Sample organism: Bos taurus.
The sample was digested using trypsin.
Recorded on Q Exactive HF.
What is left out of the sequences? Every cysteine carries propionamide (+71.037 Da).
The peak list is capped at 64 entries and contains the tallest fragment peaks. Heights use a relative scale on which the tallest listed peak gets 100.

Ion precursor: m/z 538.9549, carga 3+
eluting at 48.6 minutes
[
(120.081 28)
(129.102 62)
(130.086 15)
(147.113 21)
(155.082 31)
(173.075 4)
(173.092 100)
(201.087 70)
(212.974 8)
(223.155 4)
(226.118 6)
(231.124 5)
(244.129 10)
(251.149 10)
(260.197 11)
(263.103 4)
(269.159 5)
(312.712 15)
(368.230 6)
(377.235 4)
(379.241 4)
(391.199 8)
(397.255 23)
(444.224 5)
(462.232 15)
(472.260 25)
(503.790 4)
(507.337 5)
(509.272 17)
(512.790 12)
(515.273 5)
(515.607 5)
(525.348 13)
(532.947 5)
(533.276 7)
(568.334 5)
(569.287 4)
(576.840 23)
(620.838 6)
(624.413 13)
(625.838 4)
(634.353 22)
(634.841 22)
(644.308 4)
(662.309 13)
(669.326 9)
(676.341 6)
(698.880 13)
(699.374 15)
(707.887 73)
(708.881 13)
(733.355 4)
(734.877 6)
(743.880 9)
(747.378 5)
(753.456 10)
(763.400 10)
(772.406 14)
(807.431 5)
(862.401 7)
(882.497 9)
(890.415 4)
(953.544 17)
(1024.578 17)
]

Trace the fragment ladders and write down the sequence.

Neutral precursor mass: 1613.843 Da, from m/z 538.9549 at charge 3+.

y series, reading in from the C-terminus, initial value water plus a proton (19.018):
y1 147.113: +128.095 = K
y2 260.197: +113.084 = L/I
y3 397.255: +137.058 = H
y4 525.348: +128.093 = K
y5 624.413: +99.065 = V
y6 753.456: +129.043 = E
y7 882.497: +129.041 = E
y8 953.544: +71.047 = A
y9 1024.578: +71.034 = A
Mass difference, last y ion to MH+: 590.27 = a stretch of undetermined residues

b series, reading in from the N-terminus, initial value a proton (1.007):
b2 201.087: +200.080 = a gap that could be A + E
b ion 662.309: +461.222 = a stretch of undetermined residues
b ion 733.355: +71.046 = A
b ion 862.401: +129.046 = E

Joining the ladders at b 201.087 and y 1024.578: 390.19 = a stretch of undetermined residues

The steps fix [200.080][390.19]AAEEVKHLK, where a mass stands for residues that they leave open. L is written for L/I.

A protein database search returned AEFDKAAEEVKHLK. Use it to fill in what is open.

AE weighs 200.080, for the gap of 200.080.
FDK weighs 390.190, for the gap of 390.19.
Whole peptide: calculated 1613.841 Da, measured 1613.843.

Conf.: 0.99
Marked peaks:
120.08  immonium F
129.10  y1-H2O
130.09  y1-NH3
147.11  y1
173.09  a2
201.09  b2
223.16  int. HL-CO
244.13  int. DK
251.15  int. HL
260.20  y2
263.10  int. FD
312.71  y5++
368.23  y6-H2O++
377.24  y6++
391.20  int. FDK
397.26  y3
462.23  int. FDKA
472.26  y12+++
503.79  y9-H2O++
507.34  y4-H2O
512.79  y9++
515.27  y13+++
515.61  y13+++ isotope
525.35  y4
532.95  precursor-H2O+++
533.28  precursor-NH3+++
568.33  y10-NH3++
576.84  y10++
624.41  y5
625.84  y11-NH3++
634.35  y11++
644.31  b6-H2O
662.31  b6
669.33  b12-H2O++
698.88  y12-H2O++
699.37  y12-NH3++
707.89  y12++
733.36  b7
734.88  b13++
753.46  y6
763.40  y13-H2O++
772.41  y13++
862.40  b8
882.50  y7
953.54  y8
1024.58  y9